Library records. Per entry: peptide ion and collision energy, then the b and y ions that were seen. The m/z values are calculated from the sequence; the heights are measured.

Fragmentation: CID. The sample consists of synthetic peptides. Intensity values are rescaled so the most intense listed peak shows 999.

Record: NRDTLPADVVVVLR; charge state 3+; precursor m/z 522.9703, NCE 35
175.119	60	y1
288.203	140	y2
293.208	60	y5^2+
342.742	40	y6^2+
349.185	40	b6^2+
384.704	60	b7^2+
387.271	310	y3
400.255	30	y7^2+
435.774	10	y8^2+
442.217	180	b8^2+
484.300	290	y9^2+
486.340	719	y4
487.226	180	b4
491.751	789	b9^2+
541.285	999	b10^2+
585.408	579	y5
591.366	589	y11^2+
600.310	260	b5
640.354	390	b12^2+
684.477	60	y6
697.363	410	b6
726.930	40	y13^2+
768.400	40	b7
799.504	50	y7
870.541	10	y8
883.427	90	b8
967.594	20	y9
982.495	90	b9
1081.564	10	b10

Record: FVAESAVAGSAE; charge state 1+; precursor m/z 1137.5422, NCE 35
434.188	41	y5
447.224	41	b4
533.257	163	y6
534.256	20	b5
604.294	61	y7
605.293	245	b6
691.326	102	y8
704.361	693	b7
775.398	795	b8
820.368	265	y9
832.420	632	b9
891.405	347	y10
919.452	958	b10
990.474	999	y11

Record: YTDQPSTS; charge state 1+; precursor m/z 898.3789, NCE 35
265.118	50	b2
380.145	50	b3
391.182	999	y4
508.204	839	b4
519.241	100	y5
605.257	120	b5
634.268	60	y6
692.289	160	b6
735.316	30	y7
793.336	669	b7

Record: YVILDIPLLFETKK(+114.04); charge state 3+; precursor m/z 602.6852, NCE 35
263.139	120	b2
376.223	40	b3
383.708	20	y5^2+
389.251	10	y2
440.250	20	y6^2+
489.307	30	b4
490.298	50	y3
545.319	80	y8^2+
619.341	40	y4
659.374	120	y10^2+
715.916	150	y11^2+
717.418	30	b6
766.409	70	y5
772.458	529	y12^2+
773.450	999	b13^2+
821.993	20	y13^2+
879.493	10	y6
927.555	30	b8
1040.639	10	b9
1089.630	50	y8

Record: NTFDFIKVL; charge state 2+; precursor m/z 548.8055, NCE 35
216.098	287	b2
231.170	437	y2
359.265	624	y3
363.166	175	b3
433.724	325	b7^2+
441.260	75	y7^2+
472.349	187	y4
478.193	175	b4
483.258	749	b8^2+
491.784	137	y8^2+
619.418	200	y5
625.262	125	b5
734.445	524	y6
738.346	687	b6
866.441	912	b7
881.513	887	y7
965.509	999	b8

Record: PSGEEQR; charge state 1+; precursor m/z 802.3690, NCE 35
242.114	30	b3
303.178	999	y2
371.156	300	b4
432.220	609	y3
500.199	290	b5
561.263	70	y4
618.284	290	y5
628.257	380	b6
705.316	210	y6

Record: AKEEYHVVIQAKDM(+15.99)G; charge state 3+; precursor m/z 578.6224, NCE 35
200.139	70	b2
223.075	20	y2
229.616	150	b4^2+
311.148	20	b5^2+
329.182	30	b3
333.150	30	y6^2+
338.102	30	y3
379.677	290	b6^2+
389.692	100	y7^2+
429.211	440	b7^2+
439.226	30	y8^2+
458.225	80	b4
466.197	120	y4
478.745	410	b8^2+
488.760	70	y9^2+
535.287	400	b9^2+
537.234	290	y5
557.290	569	y10^2+
599.317	200	b10^2+
621.288	40	b5
634.835	250	b11^2+
638.821	190	y11^2+
665.292	340	y6
698.883	40	b12^2+
703.343	80	y12^2+
756.396	80	b13^2+
758.347	370	b6
767.864	999	y13^2+
778.376	480	y7
829.914	30	b14^2+
831.911	30	y14^2+
857.415	110	b7
877.445	350	y8
956.484	110	b8
976.513	50	y9
1069.568	40	b9
1197.626	20	b10

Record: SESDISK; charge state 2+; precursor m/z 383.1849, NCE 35
147.113	20	y1
217.082	380	b2
234.145	30	y2
304.114	20	b3
347.229	40	y3
419.141	20	b4
462.256	30	y4
532.225	20	b5
549.288	999	y5
619.257	20	b6
678.330	20	y6

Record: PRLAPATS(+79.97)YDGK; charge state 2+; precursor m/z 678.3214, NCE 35
204.134	10	y2
354.214	10	b7^2+
438.282	50	b4
482.225	10	y4
606.372	10	b6
629.795	999	y11^2+
707.420	10	b7
918.360	20	y8
1152.509	10	b10

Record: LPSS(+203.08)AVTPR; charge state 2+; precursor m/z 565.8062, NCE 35
175.119	50	y1
211.144	200	b2
236.648	30	y4^2+
272.172	519	y2
298.176	250	b3
373.219	839	y3
417.222	60	y6^2+
460.738	70	y7^2+
472.288	599	y4
509.264	999	y8^2+
543.325	699	y5
588.288	70	b4
659.325	90	b5
758.393	350	b6
833.436	330	y6
859.441	130	b7
920.468	480	y7

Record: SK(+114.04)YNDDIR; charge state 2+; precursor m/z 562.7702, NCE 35
175.119	50	y1
288.203	789	y2
330.177	210	b2
403.230	80	y3
475.714	20	b7^2+
493.241	140	b3
518.257	60	y4
519.254	90	y7^2+
607.283	30	b4
632.300	230	y5
722.310	50	b5
795.363	999	y6
837.337	519	b6
950.421	50	b7

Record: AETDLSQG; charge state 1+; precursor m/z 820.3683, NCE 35
291.130	60	y3
302.135	30	b3
404.214	50	y4
417.162	70	b4
519.241	50	y5
530.246	739	b5
617.278	639	b6
620.289	230	y6
745.336	999	b7